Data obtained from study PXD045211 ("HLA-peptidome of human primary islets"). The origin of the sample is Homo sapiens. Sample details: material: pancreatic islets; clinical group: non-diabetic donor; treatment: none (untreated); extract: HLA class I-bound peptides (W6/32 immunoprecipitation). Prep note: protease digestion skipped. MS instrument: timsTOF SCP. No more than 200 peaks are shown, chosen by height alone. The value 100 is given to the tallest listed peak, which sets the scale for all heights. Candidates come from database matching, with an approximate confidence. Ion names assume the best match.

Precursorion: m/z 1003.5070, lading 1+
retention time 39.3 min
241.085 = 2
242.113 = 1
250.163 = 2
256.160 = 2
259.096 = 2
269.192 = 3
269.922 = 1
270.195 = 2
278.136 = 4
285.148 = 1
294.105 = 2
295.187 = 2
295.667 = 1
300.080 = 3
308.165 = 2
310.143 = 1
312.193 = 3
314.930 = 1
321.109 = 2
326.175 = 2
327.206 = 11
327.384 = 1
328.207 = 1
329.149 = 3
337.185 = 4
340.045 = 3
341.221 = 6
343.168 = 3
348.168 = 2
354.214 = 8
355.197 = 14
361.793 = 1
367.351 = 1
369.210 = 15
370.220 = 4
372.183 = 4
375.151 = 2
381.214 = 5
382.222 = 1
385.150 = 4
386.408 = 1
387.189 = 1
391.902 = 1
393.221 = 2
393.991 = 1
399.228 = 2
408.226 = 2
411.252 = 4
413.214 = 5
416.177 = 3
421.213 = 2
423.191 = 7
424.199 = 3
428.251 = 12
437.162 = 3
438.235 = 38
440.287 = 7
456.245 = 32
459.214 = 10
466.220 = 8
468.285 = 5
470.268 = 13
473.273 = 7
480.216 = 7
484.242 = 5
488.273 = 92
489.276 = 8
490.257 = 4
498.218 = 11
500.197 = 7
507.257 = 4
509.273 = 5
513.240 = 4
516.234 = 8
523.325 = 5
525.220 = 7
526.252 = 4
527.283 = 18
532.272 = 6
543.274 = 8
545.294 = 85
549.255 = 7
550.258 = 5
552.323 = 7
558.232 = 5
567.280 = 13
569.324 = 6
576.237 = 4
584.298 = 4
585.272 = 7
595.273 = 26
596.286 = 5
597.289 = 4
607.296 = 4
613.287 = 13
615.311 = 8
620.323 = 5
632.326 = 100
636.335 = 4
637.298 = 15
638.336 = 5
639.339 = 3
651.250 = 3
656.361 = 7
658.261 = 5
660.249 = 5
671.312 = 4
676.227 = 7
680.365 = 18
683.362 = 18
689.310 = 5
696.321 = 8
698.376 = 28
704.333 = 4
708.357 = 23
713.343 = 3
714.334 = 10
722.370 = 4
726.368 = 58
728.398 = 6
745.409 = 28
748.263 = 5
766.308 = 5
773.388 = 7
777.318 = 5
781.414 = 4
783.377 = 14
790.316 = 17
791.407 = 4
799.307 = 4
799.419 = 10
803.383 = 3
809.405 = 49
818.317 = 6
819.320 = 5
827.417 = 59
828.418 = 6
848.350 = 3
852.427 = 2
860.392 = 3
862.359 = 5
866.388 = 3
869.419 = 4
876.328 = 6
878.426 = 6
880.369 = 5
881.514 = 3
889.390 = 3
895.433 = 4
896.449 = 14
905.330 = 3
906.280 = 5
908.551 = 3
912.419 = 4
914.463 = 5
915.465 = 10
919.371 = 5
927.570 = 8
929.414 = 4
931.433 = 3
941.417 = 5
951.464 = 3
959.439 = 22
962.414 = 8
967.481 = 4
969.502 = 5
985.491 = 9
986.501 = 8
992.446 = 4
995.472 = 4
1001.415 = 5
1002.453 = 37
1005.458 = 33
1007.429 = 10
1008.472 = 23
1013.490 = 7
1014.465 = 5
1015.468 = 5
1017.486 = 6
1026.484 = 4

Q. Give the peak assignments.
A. 278.136 is y3+ +TSA | 488.273 is y5+ +PL | 545.294 is y6+ +G | 632.326 is y7+ +S | 745.409 is y8+ +I | 259.096 is b2+ +EE | 372.183 is b3+ +I | 459.214 is b4+ +S | 516.234 is b5+ +G | 613.287 is b6+ +P | 726.368 is b7+ +L | 827.417 is b8+ +T | 914.463 is b9+ +S | 470.268 is y5-H2O+ | 527.283 is y6-H2O+ | 498.218 is b5-H2O+ | 595.273 is b6-H2O+ | 708.357 is b7-H2O+ | 809.405 is b8-H2O+ | 896.449 is b9-H2O+ | 698.376 is a7+ | 799.419 is a8+ | 985.491 is precursor-H2O+ | 242.113 is int SGP | 312.193 is int PLT | 355.197 is int ISGP | 369.210 is int GPLT | 387.189 is int EISG | 399.228 is int PLTS | 370.220 is int GPLT 13C | 489.276 is y5+ 13C | 596.286 is b6-H2O+ 13C | 597.289 is b6-H2O+ 13C2 | 828.418 is b8+ 13C | 986.501 is precursor-H2O+ 13C

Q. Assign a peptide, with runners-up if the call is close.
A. EEISGPLTSA
Confidence in the match: 99%
Not ruled out: none in contention

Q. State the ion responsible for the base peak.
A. The annotation at m/z 632.326 is y7+, which stands for the last 7 residues (SGPLTSA), charge 1+.

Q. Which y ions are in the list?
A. y3, y5, y6, y7 and y8.

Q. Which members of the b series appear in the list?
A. b2, b3, b4, b5, b6, b7, b8 and b9.

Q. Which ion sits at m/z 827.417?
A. m/z 827.417 is assigned as b8+, that is, the first 8 residues (EEISGPLT), charge 1+.